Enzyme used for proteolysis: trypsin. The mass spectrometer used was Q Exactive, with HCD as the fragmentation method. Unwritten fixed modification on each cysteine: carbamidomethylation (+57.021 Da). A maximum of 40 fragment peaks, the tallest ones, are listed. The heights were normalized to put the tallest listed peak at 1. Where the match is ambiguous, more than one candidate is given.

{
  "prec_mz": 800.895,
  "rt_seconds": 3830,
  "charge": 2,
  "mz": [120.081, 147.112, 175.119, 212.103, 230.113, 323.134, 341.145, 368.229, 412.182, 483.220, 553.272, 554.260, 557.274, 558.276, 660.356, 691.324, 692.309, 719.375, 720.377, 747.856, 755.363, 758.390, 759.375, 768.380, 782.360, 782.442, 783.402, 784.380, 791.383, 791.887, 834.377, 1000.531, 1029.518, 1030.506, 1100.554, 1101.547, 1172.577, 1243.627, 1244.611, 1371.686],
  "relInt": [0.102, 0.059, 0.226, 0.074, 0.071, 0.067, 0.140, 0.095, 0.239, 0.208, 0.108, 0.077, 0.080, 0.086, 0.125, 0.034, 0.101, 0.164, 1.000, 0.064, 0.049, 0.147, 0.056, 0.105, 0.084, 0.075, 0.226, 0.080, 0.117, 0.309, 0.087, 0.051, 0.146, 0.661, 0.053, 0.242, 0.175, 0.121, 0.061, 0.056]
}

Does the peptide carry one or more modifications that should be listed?
Reportable modification: yes; deamidation on Q15.

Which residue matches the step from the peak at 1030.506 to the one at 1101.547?
The difference is 71.041, which corresponds to alanine (A), residue mass 71.037.

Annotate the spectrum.
y1 (147.112), y6 (692.309), y8 (834.377), y10 (1030.506), y11 (1101.547), y12 (1172.577), y13 (1243.627), y14 (1371.686), b2 (230.113), b2-18 (212.103), b3-17 (341.145), b4-17 (412.182), b5-17 (483.220), b6-18 (553.272), b6-17 (554.260), prec-18^2+ (791.887)

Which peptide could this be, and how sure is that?
QTQAAAPVAASAEEQ[+0.9840]K
Estimated confidence: 90%

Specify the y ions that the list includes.
y1, y6, y8, y10, y11, y12, y13 and y14.

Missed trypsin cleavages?
Missed sites: 0.